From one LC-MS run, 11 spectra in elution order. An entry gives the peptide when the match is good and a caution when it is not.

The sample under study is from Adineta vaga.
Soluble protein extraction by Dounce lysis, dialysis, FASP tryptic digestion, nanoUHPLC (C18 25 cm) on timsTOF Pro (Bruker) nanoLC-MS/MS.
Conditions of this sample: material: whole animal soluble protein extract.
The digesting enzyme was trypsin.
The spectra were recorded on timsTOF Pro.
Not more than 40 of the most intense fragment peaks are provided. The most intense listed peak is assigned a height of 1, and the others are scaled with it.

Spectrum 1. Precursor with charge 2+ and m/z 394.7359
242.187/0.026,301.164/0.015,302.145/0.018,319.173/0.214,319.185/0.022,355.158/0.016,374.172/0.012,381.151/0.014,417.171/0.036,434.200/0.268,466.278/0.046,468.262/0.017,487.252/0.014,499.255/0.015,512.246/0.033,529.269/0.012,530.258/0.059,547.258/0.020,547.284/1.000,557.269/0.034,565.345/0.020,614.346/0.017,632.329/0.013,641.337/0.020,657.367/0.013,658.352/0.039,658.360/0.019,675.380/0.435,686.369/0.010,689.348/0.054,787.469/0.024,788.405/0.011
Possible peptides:
  IKLDGSR: fairly high
Modified residues: none
What each peak is:
| m/z | ion |
|---|---|
| 242.187 | b2 |
| 301.164 | y3-H2O |
| 302.145 | y3-NH3 |
| 319.173 | y3 |
| 417.171 | y4-NH3 |
| 434.200 | y4 |
| 529.269 | y5-H2O |
| 530.258 | y5-NH3 |
| 547.284 | y5 |
| 614.346 | b6 |
| 657.367 | y6-H2O |
| 658.352 | y6-NH3 |
| 675.380 | y6 |

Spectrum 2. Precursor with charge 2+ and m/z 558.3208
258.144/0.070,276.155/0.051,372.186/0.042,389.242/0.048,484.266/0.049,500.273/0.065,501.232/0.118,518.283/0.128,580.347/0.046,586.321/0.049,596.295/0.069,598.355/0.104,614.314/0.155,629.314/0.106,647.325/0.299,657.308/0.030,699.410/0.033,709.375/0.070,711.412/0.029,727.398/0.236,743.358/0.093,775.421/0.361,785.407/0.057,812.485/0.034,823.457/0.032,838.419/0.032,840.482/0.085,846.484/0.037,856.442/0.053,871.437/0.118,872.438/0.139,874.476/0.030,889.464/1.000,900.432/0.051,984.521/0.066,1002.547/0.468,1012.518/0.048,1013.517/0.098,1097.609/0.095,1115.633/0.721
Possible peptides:
  LLNKELEEK: medium
  LLNKEELEK: very low
The peaks leave doubt about the order of one residue pair.
What each peak is, assuming the first:
| m/z | ion |
|---|---|
| 258.144 | y2-H2O |
| 276.155 | y2 |
| 372.186 | int. NKE |
| 500.273 | y4-H2O |
| 518.283 | y4 |
| 580.347 | b5-H2O |
| 598.355 | b5 |
| 629.314 | y5-H2O |
| 647.325 | y5 |
| 775.421 | y6 |
| 812.485 | a7 |
| 823.457 | b7-NH3 |
| 840.482 | b7 |
| 872.438 | y7-NH3 |
| 889.464 | y7 |
| 1002.547 | y8 |
| 1115.633 | p |

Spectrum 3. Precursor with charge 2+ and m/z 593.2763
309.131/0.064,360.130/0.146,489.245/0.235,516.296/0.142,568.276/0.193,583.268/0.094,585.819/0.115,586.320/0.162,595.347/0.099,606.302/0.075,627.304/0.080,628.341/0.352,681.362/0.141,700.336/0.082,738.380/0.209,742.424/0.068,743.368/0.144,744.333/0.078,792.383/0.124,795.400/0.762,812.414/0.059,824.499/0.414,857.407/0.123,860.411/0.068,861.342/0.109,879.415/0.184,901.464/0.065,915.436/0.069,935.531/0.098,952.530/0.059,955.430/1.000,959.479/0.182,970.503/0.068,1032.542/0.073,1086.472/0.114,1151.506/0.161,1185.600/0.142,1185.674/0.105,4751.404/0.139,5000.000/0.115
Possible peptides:
  VMC[Carbamidomethyl]GGIETYR: high
Modified residues: carbamidomethylation on C3
What each peak is:
| m/z | ion |
|---|---|
| 568.276 | y4 |
| 681.362 | y5 |
| 738.380 | y6 |
| 795.400 | y7 |
| 955.430 | y8 |
| 1086.472 | y9 |

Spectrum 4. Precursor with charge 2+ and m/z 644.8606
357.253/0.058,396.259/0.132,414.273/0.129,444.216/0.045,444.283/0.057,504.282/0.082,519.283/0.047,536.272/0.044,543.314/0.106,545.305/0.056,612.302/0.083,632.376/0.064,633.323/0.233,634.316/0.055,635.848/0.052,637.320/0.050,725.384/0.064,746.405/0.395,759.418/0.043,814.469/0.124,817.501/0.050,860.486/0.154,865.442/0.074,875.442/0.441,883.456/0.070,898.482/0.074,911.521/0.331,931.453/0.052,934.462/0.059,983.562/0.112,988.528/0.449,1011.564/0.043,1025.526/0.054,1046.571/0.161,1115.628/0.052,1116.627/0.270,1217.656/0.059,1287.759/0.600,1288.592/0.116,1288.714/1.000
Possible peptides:
  ATKLEIESIER: high
Modified residues: none
What each peak is:
| m/z | ion |
|---|---|
| 396.259 | b4-H2O |
| 414.273 | b4 |
| 504.282 | y4 |
| 543.314 | b5 |
| 633.323 | y5 |
| 635.848 | p-H2O 2+ |
| 746.405 | y6 |
| 875.442 | y7 |
| 988.528 | y8 |
| 1116.627 | y9 |
| 1217.656 | y10 |
| 1288.714 | p |

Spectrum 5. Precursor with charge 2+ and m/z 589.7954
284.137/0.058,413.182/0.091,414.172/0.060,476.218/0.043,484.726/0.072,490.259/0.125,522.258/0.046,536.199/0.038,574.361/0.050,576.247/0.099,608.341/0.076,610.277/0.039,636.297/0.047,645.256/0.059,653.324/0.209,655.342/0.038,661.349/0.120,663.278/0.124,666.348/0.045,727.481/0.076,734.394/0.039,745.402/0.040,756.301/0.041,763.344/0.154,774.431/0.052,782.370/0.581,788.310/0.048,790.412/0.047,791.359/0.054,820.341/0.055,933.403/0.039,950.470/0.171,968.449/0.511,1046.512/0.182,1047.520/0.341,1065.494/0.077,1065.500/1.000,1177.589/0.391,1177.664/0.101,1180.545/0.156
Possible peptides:
  IPWEYSQQK: fairly high
Modified residues: none
What each peak is:
| m/z | ion |
|---|---|
| 284.137 | int. PW |
| 413.182 | int. PWE |
| 476.218 | y7-NH3 2+ |
| 484.726 | y7 2+ |
| 490.259 | y4 |
| 576.247 | int. PWEY |
| 636.297 | y5-NH3 |
| 653.324 | y5 |
| 663.278 | int. PWEYS |
| 782.370 | y6 |
| 968.449 | y7 |
| 1065.500 | y8 |

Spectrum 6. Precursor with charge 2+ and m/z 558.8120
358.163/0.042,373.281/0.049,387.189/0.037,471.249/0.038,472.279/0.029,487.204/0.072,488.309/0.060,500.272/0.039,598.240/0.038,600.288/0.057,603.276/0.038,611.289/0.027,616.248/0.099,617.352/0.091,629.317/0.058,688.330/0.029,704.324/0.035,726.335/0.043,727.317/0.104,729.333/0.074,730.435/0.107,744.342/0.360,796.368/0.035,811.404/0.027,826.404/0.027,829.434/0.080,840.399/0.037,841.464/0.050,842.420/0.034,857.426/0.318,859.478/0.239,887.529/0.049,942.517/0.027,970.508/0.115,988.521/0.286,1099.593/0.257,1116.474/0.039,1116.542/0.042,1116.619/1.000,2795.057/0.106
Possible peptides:
  KEEEEVIIK: high
Modified residues: none
What each peak is:
| m/z | ion |
|---|---|
| 358.163 | int. EEV |
| 373.281 | y3 |
| 387.189 | b3 |
| 471.249 | int. EEVI |
| 487.204 | int. EEEV |
| 726.335 | b6-H2O |
| 727.317 | b6-NH3 |
| 730.435 | y6 |
| 744.342 | b6 |
| 829.434 | a7 |
| 840.399 | b7-NH3 |
| 841.464 | y7-H2O |
| 857.426 | b7 |
| 859.478 | y7 |
| 942.517 | a8 |
| 970.508 | b8 |
| 988.521 | y8 |
| 1116.619 | p |

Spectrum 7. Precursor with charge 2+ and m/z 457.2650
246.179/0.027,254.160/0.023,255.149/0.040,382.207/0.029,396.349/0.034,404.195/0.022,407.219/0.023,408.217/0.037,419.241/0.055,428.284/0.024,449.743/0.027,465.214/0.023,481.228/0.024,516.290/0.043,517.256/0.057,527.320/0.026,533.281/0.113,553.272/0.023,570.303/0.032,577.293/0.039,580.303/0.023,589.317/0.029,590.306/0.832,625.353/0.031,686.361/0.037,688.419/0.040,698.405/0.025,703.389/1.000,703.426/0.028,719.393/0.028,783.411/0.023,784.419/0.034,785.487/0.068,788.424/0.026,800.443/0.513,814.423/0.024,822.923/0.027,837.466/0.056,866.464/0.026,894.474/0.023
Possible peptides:
  LPLGNFPR: fairly high
Modified residues: none
What each peak is:
| m/z | ion |
|---|---|
| 254.160 | y2-H2O |
| 255.149 | y2-NH3 |
| 382.207 | int. PLGN |
| 419.241 | y3 |
| 533.281 | y4 |
| 590.306 | y5 |
| 686.361 | y6-NH3 |
| 703.389 | y6 |
| 783.411 | y7-NH3 |
| 800.443 | y7 |

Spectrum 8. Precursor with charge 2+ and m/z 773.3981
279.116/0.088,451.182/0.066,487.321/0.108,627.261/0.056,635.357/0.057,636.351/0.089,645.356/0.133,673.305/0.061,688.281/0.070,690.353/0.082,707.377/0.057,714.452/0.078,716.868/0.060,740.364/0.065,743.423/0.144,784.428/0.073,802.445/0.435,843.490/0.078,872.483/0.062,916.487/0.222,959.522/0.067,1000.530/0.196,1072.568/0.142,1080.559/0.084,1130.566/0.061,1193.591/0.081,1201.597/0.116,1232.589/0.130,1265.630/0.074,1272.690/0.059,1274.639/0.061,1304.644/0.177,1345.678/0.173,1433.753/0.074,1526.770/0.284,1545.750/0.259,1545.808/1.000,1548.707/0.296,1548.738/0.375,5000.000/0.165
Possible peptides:
  LSLC[Carbamidomethyl]NDEQVNIIK: fairly high
Modified residues: carbamidomethylation on C4
What each peak is:
| m/z | ion |
|---|---|
| 487.321 | y4 |
| 714.452 | y6 |
| 716.868 | y12 2+ |
| 843.490 | y7 |
| 1072.568 | y9 |
| 1232.589 | y10 |
| 1345.678 | y11 |
Probable second peptide in the scan: MFANYNPALNPYK (2+, m/z 771.88): b2 279.116, b5 627.261, y7 802.445, y8 916.487, y10 1193.591

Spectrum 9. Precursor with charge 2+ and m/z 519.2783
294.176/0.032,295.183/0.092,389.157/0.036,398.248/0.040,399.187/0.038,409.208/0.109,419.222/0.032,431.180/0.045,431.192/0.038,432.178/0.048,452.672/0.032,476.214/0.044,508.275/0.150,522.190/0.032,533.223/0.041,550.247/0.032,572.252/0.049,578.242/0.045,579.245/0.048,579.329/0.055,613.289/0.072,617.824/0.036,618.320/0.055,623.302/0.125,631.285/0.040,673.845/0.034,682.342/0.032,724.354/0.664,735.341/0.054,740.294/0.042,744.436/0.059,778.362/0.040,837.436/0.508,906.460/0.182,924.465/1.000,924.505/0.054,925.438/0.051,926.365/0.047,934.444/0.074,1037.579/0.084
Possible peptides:
  ISITDVDFK: high
Modified residues: none
What each peak is:
| m/z | ion |
|---|---|
| 294.176 | y2 |
| 409.208 | y3 |
| 419.222 | y7 2+ |
| 431.180 | int. TDVD |
| 508.275 | y4 |
| 623.302 | y5 |
| 724.354 | y6 |
| 837.436 | y7 |
| 906.460 | y8-H2O |
| 924.465 | y8 |

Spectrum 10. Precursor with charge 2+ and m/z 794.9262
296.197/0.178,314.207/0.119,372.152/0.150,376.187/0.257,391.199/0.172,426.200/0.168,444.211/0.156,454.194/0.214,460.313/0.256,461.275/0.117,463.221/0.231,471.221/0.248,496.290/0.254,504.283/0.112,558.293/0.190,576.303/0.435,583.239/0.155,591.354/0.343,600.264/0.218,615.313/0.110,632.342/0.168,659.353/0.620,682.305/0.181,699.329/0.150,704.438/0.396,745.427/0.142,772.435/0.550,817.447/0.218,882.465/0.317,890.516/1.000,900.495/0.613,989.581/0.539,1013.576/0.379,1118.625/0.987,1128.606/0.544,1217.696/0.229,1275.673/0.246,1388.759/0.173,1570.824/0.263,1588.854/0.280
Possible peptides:
  AEGNVEVWLMSLLK: high
Modified residues: none
What each peak is:
| m/z | ion |
|---|---|
| 296.197 | int. SLL-H2O |
| 314.207 | int. SLL |
| 372.152 | b4 |
| 454.194 | b5-NH3 |
| 460.313 | y4 |
| 471.221 | b5 |
| 583.239 | b6-NH3 |
| 591.354 | y5 |
| 600.264 | b6 |
| 682.305 | b7-NH3 |
| 699.329 | b7 |
| 704.438 | y6 |
| 890.516 | y7 |
| 989.581 | y8 |
| 1118.625 | y9 |
| 1217.696 | y10 |
| 1388.759 | y12 |

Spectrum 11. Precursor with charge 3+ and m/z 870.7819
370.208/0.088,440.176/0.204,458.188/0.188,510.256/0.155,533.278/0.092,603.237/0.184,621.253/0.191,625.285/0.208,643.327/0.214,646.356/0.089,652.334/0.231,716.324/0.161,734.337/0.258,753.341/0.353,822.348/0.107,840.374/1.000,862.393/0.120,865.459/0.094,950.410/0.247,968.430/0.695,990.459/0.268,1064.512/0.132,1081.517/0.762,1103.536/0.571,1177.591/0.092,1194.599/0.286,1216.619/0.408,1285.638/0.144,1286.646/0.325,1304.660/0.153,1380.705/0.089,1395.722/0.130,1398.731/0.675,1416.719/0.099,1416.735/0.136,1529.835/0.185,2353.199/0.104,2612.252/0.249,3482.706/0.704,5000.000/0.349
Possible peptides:
  KIIDEWYAGKTM[Oxidation]NGLLDLWEAK: very low
  [Acetyl]-SYIM[Oxidation]YTLIFLLIIVGYNC[Carbamidomethyl]DIK: very low
More than one sequence is compatible with the scan.
What each peak is, assuming the first:
| m/z | ion |
|---|---|
| 510.256 | b8 2+ |
| 533.278 | y4 |
| 646.356 | y5 |